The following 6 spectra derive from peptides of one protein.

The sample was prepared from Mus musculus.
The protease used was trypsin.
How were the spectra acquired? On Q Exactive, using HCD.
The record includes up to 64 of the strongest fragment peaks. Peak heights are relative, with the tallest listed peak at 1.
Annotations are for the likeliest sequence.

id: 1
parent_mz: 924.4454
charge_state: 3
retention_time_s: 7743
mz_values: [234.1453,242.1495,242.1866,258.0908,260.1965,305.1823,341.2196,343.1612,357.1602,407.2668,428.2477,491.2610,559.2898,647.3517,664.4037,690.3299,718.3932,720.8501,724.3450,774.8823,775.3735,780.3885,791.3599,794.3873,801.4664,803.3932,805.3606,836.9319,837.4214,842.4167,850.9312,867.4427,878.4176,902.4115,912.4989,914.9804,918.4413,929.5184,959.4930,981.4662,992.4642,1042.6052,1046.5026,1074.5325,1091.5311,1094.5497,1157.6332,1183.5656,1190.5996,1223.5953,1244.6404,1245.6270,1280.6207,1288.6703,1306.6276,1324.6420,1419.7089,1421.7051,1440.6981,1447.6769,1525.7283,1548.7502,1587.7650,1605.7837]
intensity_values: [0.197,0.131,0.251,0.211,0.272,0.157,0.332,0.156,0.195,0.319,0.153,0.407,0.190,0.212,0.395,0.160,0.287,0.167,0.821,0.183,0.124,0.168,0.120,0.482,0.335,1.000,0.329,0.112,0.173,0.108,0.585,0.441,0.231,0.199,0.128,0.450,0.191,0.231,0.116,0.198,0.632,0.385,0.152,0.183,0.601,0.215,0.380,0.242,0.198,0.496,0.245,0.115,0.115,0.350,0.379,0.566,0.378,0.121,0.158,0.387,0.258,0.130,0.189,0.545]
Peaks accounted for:
| m/z | ion |
|---|---|
| 234.1453 | y2 +SK |
| 305.1823 | y3 +A |
| 491.2610 | y4 +W |
| 647.3517 | y6 +GV |
| 718.3932 | y7 +A |
| 878.4176 | y8 +C(+57.02) |
| 992.4642 | y9 +N |
| 1091.5311 | y10 +V |
| 1190.5996 | y11 +V |
| 1447.6769 | y13 +PC(+57.02) |
| 724.3450 | y13^2 |
| 1548.7502 | y14 +T |
| 242.1495 | b3 +VAA |
| 341.2196 | b4 +V |
| 837.4214 | b8 |
| 981.4662 | b10 +GS |
| 1094.5497 | b11 +I |
| 1223.5953 | b12 +Q(+0.98) |
| 1324.6420 | b13 +T |
| 1421.7051 | b14 +P |
| 791.3599 | b15^2 +C(+57.02) |
| 1306.6276 | b13-18 |
| 918.4413 | p-18^3 |
| 258.0908 | internal-PC(+57.02) |
| 357.1602 | internal-PC(+57.02)V |
Sequences that fit:
1. VAAVETEHGSIQ(+0.98)TPC(+57.02)VVNC(+57.02)AGVWASK - secure, 99%

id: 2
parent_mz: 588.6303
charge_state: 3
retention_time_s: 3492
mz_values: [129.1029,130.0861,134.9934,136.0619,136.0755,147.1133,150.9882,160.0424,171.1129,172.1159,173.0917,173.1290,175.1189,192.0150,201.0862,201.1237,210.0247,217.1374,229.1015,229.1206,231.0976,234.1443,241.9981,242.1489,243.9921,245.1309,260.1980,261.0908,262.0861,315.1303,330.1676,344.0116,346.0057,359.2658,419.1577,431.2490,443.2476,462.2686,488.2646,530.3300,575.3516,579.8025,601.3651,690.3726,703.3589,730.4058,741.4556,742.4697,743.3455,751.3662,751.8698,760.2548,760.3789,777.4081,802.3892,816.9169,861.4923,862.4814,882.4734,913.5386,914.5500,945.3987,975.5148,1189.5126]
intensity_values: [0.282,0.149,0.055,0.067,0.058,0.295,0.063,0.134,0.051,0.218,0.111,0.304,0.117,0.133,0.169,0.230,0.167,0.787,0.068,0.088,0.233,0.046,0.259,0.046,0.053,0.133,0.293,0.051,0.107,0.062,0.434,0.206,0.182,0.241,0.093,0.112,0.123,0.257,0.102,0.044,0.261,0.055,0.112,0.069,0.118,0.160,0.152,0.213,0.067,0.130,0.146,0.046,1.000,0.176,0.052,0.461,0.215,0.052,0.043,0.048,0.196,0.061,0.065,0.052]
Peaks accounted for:
| m/z | ion |
|---|---|
| 175.1189 | y1 +R |
| 462.2686 | y4 +TVS |
| 575.3516 | y5 +L |
| 690.3726 | y6 +D |
| 777.4081 | y7 +S |
| 703.3589 | y13^2 |
| 760.3789 | y14^2 +N |
| 816.9169 | y15^2 +L |
| 245.1309 | b2 +ML |
| 1189.5126 | b11 |
| 751.8698 | b14^2 +LTV |
| 751.3662 | y14-18^2 |
| 743.3455 | b14-17^2 |
| 217.1374 | a2 |
| 330.1676 | internal-DLT |
Sequences that fit:
1. MLNQRGGTESDLTVSR - secure, 99%

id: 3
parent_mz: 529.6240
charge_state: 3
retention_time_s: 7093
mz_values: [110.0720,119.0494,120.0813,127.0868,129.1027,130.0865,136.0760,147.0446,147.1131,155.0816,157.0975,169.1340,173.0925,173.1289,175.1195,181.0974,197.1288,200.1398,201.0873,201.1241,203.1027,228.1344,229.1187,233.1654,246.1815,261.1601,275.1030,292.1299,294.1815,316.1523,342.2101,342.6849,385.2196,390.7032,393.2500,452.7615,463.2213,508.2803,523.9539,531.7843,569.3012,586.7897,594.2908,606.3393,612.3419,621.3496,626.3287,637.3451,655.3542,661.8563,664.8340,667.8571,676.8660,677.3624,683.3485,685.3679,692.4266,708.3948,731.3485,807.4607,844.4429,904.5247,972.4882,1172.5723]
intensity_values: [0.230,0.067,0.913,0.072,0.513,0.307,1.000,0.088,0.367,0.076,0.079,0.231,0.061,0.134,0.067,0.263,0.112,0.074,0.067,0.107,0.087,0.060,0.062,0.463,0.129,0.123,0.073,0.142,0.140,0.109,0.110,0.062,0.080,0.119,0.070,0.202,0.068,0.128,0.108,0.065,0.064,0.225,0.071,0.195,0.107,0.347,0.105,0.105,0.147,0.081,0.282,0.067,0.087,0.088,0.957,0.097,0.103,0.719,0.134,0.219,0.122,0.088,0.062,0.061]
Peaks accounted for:
| m/z | ion |
|---|---|
| 147.1131 | y1 +K |
| 246.1815 | y2 +V |
| 393.2500 | y3 +F |
| 197.1288 | y3^2 |
| 508.2803 | y4 +D |
| 708.3948 | y6 +SL |
| 807.4607 | y7 +V |
| 452.7615 | y8^2 +P |
| 385.2196 | b3 +IRD |
| 569.3012 | b5 +PS |
| 626.3287 | b6 +G |
| 683.3485 | b7 +G |
| 390.7032 | b8^2 +P |
| 129.1027 | y1-18 |
| 130.0865 | y1-17 |
| 127.0868 | b2-17^2 |
| 531.7843 | b11-17^2 |
| 655.3542 | a7 |
| 155.0816 | internal-GP |
| 173.1289 | internal-SL-28 |
| 201.1241 | internal-SL |
| 229.1187 | internal-LD |
| 316.1523 | internal-SLD |
| 463.2213 | internal-SLDF |
| 120.0813 | immonium F |
Sequences that fit:
1. IRDPSGGPVSLDFVK - secure, 99%

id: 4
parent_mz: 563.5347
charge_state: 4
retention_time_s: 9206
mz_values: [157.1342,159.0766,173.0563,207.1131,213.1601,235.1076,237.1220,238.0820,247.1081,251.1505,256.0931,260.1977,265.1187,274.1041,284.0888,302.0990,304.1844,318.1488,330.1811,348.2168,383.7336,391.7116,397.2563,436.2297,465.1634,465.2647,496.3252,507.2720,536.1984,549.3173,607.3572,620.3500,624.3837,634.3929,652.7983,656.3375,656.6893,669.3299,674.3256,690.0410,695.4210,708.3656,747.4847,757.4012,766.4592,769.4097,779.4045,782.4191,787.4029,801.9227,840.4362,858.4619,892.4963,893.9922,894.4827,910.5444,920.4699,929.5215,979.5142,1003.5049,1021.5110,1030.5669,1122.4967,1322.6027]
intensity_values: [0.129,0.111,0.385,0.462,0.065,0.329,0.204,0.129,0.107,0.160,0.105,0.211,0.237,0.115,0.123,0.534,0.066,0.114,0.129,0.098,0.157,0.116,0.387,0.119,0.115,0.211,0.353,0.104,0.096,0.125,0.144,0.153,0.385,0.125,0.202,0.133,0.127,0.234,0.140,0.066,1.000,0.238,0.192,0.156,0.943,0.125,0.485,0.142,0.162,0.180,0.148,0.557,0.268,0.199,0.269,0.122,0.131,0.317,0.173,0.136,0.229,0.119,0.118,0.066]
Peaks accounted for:
| m/z | ion |
|---|---|
| 260.1977 | y2 +LK |
| 397.2563 | y3 +H |
| 496.3252 | y4 +V |
| 624.3837 | y5 +Q |
| 695.4210 | y6 +A |
| 348.2168 | y6^2 |
| 766.4592 | y7 +A |
| 383.7336 | y7^2 |
| 929.5215 | y8 +Y |
| 465.2647 | y8^2 |
| 1030.5669 | y9 +T |
| 801.9227 | y14^2 |
| 858.4619 | y15^2 +L |
| 893.9922 | y16^2 +A |
| 173.0563 | b2 +N(+0.98)G |
| 302.0990 | b3 +E |
| 465.1634 | b4 +Y |
| 536.1984 | b5 +A |
| 1122.4967 | b10 |
| 1322.6027 | b12 +VT |
| 607.3572 | y5-17 |
| 304.1844 | y5-17^2 |
| 507.2720 | y9-17^2 |
| 284.0888 | b3-18 |
| 652.7983 | b12-18^2 |
| 274.1041 | a3 |
| 207.1131 | internal-YA-28 |
| 235.1076 | internal-YA |
| 237.1220 | internal-TY-28 |
| 247.1081 | internal-TY-18 |
| 251.1505 | internal-HL |
| 265.1187 | internal-TY |
| 436.2297 | internal-AQVH |
Sequences that fit:
1. N(+0.98)GEYALERMGVTYAAQVHLK - secure, 98%

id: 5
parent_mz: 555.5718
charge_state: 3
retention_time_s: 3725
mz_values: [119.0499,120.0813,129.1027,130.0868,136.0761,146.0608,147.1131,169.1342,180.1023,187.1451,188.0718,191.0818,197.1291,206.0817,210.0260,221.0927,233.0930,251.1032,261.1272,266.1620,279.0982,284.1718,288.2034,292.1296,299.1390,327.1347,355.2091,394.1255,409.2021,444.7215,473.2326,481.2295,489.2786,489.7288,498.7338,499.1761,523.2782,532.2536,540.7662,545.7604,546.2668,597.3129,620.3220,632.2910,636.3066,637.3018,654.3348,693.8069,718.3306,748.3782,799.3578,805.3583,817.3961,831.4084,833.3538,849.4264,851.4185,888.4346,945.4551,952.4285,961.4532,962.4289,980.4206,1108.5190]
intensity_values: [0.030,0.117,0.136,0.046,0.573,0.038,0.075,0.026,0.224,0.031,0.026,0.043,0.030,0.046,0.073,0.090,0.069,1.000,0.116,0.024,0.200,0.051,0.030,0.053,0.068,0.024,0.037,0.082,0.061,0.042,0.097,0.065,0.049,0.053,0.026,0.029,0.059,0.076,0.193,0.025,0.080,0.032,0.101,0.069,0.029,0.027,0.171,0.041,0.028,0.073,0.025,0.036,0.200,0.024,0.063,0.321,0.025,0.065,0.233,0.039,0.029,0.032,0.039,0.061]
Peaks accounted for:
| m/z | ion |
|---|---|
| 147.1131 | y1 +K |
| 284.1718 | y2 +H |
| 355.2091 | y3 +A |
| 597.3129 | y5 +NQ |
| 654.3348 | y6 +G |
| 817.3961 | y7 +Y |
| 409.2021 | y7^2 |
| 888.4346 | y8 +A |
| 444.7215 | y8^2 |
| 945.4551 | y9 +G |
| 473.2326 | y9^2 |
| 1108.5190 | y10 +Y |
| 693.8069 | y12^2 +DY |
| 279.0982 | b2 +DY |
| 394.1255 | b3 +D |
| 129.1027 | y1-18 |
| 130.0868 | y1-17 |
| 266.1620 | y2-18 |
| 637.3018 | y6-17 |
| 251.1032 | a2 |
| 221.0927 | internal-YG |
| 292.1296 | internal-YGA |
| 299.1390 | internal-YY-28 |
| 327.1347 | internal-YY |
| 136.0761 | immonium Y |
Sequences that fit:
1. DYDYYGAYGNQAHK - secure, 99%

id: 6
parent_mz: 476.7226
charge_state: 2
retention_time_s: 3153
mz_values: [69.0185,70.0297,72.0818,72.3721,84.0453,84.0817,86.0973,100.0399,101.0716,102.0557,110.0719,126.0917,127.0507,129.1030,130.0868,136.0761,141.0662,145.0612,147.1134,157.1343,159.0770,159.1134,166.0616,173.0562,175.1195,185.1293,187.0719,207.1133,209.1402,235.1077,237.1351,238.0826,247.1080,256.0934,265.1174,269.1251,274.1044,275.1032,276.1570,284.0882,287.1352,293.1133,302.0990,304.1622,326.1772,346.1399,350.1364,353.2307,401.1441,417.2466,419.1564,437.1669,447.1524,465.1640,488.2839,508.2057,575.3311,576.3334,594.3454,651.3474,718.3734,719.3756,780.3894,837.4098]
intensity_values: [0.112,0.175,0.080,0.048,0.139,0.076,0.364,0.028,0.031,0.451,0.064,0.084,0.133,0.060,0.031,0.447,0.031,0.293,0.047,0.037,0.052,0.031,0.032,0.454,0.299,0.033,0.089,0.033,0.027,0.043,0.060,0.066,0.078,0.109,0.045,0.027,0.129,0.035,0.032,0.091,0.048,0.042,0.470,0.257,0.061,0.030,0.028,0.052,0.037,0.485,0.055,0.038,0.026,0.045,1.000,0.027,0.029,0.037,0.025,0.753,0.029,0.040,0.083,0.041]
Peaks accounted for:
| m/z | ion |
|---|---|
| 175.1195 | y1 +R |
| 304.1622 | y2 +E |
| 417.2466 | y3 +L |
| 488.2839 | y4 +A |
| 651.3474 | y5 +Y |
| 326.1772 | y5^2 |
| 780.3894 | y6 +E |
| 837.4098 | y7 +G |
| 173.0562 | b2 +N(+0.98)G |
| 302.0990 | b3 +E |
| 465.1640 | b4 +Y |
| 287.1352 | y2-17 |
| 284.0882 | b3-18 |
| 447.1524 | b4-18 |
| 145.0612 | a2 |
| 274.1044 | a3 |
| 437.1669 | a4 |
| 157.1343 | internal-AL-28 |
| 159.0770 | internal-GE-28 |
| 185.1293 | internal-AL |
| 187.0719 | internal-GE |
| 207.1133 | internal-YA-28 |
| 235.1077 | internal-YA |
| 265.1174 | internal-EY-28 |
| 275.1032 | internal-EY-18 |
| 293.1133 | internal-EY |
| 350.1364 | internal-GEY |
| 84.0453 | immonium E-18 |
| 86.0973 | immonium L/I |
| 102.0557 | immonium E |
| 136.0761 | immonium Y |
Sequences that fit:
1. N(+0.98)GEYALER - secure, 99%

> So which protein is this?
Sarcosine dehydrogenase, mitochondrial (Sardh, Q99LB7).

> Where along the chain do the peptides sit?
VAAVETEHGSIQTPCVVNCAGVWASK (253-278), DYDYYGAYGNQAHK (522-535), MLNQRGGTESDLTVSR (611-626), IRDPSGGPVSLDFVK (871-885), NGEYALER (886-893), NGEYALERMGVTYAAQVHLK (886-905).

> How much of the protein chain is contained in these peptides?
10% of the sequence (91 out of 919 residues).